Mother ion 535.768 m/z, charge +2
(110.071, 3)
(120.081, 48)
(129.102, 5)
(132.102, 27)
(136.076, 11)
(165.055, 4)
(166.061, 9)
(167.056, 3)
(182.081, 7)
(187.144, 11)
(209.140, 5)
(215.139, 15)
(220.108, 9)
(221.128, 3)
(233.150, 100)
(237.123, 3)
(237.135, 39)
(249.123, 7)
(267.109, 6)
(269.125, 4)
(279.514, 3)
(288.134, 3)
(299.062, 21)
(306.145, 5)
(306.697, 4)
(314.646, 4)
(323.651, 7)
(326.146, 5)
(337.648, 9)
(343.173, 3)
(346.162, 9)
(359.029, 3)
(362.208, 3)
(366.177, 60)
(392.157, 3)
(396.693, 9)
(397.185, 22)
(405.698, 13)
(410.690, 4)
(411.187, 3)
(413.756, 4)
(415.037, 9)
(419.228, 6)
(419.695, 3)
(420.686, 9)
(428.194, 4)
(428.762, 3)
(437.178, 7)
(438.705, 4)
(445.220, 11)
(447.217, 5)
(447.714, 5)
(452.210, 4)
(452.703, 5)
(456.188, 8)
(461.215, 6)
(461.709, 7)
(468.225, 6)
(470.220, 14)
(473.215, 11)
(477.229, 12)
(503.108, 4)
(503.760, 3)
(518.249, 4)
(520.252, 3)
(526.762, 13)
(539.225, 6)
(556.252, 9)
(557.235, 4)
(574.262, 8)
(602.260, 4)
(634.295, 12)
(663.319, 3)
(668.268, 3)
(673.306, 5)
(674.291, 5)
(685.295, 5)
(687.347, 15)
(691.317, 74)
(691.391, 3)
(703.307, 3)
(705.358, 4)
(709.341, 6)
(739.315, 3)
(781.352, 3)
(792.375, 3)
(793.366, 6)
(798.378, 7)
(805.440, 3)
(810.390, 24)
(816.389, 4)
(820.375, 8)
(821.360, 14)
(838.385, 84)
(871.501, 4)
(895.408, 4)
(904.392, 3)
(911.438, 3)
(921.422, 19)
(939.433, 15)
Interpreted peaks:
- 233.150: y2
- 838.385: b8
- 691.317: b7
- 366.177: b3
- 120.081: imm. F
- 237.135: b2
- 132.102: y1
- 810.390: a8
- 921.422: b9-18
- 939.433: b9
- 215.139: y2-18
- 687.347: y7-18
- 470.220: b9^2
- 821.360: b8-17
- 526.762: prec-18^2
- 634.295: b6
- 477.229: y9-18^2
- 473.215: int. PGNGF
- 445.220: b4-18
- 346.162: b7^2
- 337.648: b7-17^2
- 574.262: int. PGNGFT
- 820.375: b8-18
- 249.123: int. FT
- 461.709: b9-17^2
- 267.109: int. HE
- 419.228: y4-18
- 461.215: b9-18^2
- 673.306: b7-18
- 326.146: int. PGNG
- 209.140: a2
- 306.145: int. GFT
- 674.291: b7-17
- 269.125: int. PGN
- 410.690: b8-18^2
- 816.389: y8-18
- 705.358: y7
- 362.208: y3-18
- 419.695: b8^2
- 110.071: imm. H
- 411.187: b8-17^2
- 520.252: b5
- 911.438: a9
- 221.128: int. FT-28
- 663.319: a7
- 288.134: int. GFT-18
Matches: {"VHEPGNGFTL": "firm"}
Modifications: none
Bond coverage: 7 of 9
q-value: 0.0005
Protein match: Corticotropin-releasing factor-binding protein (CRHBP, P24387)

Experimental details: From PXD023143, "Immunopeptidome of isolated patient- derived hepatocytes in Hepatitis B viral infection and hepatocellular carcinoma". Origin (species): Homo sapiens. Conditions of this sample: extract: HLA-I bound peptides (immunoprecipitation). The experiment did not involve protease digestion of the sample. These are HCD spectra acquired on Orbitrap Fusion Lumos.